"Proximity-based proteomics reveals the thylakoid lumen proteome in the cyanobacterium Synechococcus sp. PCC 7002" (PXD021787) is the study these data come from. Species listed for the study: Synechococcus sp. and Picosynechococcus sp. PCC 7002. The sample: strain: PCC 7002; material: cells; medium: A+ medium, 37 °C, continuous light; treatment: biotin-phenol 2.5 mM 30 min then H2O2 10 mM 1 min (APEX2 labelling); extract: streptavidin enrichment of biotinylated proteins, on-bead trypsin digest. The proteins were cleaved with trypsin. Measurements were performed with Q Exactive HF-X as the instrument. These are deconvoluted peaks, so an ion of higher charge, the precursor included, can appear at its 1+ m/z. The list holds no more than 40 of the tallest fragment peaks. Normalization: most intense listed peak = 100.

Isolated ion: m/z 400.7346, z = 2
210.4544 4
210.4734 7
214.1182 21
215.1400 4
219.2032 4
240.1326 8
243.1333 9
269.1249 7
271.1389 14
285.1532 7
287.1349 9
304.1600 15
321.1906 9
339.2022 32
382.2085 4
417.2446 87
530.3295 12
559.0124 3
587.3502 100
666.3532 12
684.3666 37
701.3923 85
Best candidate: VNGIIER
Assignment confidence: 99%
Elemental formula: C34H61N11O11; Monoisotopic mass: 799.4552 Da; Precursor error: -0.7 ppm; Residues whose order the peaks leave open: E6-R7
Explained peaks: 214.12: b_2, 215.14: internal IE-28, 243.13: internal IE, 271.14: b_3, 285.15: internal NGI, 287.13: y_2-17, 304.16: y_2, 417.24: y_3, 530.33: y_4, 587.35: y_5, 684.37: y_6-17, 701.39: y_6